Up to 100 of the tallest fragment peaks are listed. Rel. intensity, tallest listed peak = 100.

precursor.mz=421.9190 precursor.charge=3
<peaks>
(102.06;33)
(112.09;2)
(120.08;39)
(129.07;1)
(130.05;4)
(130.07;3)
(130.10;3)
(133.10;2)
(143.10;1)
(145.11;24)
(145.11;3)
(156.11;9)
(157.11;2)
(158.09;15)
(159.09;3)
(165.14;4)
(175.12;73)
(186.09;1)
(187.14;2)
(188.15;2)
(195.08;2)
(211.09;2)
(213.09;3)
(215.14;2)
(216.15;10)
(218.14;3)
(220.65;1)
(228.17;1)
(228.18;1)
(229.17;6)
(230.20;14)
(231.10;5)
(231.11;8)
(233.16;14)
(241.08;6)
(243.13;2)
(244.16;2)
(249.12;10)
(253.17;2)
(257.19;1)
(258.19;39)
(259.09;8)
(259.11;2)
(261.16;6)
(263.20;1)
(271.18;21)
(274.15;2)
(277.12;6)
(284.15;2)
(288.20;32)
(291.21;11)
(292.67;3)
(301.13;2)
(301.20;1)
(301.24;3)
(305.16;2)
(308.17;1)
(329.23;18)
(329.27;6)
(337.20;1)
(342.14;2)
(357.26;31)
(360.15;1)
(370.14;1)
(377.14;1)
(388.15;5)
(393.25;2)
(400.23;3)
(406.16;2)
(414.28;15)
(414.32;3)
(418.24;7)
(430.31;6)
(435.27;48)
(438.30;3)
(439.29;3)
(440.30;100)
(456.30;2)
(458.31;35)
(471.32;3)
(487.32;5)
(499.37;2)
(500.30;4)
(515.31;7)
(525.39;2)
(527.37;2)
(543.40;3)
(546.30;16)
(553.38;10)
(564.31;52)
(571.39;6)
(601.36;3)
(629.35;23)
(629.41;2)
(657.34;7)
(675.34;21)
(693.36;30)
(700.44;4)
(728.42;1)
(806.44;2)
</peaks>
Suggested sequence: [+144.1021]-LVTLEEFLR
Est. probability: 99%
Modified residues: an iTRAQ 4-plex tag on the N-terminus
Explained intensity: 77%
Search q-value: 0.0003
Organism: Mus musculus
Measured neutral mass: 1262.735 Da
Marked peaks:
mz,ion
102.06,E immonium
112.09,R-NH3 immonium
120.08,F immonium
145.11,intact tag
157.11,y1-H2O
158.09,y1-NH3
175.12,y1
187.14,internal TL-CO
215.14,internal TL
218.14,y3++
230.20,a1
231.10,internal EE-CO
233.16,internal FL-CO
241.08,internal EE-H2O
243.13,internal LE
249.12,internal EF-CO
258.19,b1
259.09,internal EE
259.11,internal EF-H2O
261.16,internal FL
271.18,y2-NH3
277.12,internal EF
288.20,y2
329.27,a2
357.26,b2
388.15,internal EEF-H2O
406.16,internal EEF
418.24,y3-NH3
430.31,a3
435.27,y3
440.30,b3-H2O
458.31,b3
543.40,a4
546.30,y4-H2O
553.38,b4-H2O
564.31,y4
571.39,b4
675.34,y5-H2O
693.36,y5
700.44,b5
806.44,y6

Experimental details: Species of origin: Mus musculus. Protease for the digest: trypsin. Data acquired on Q Exactive.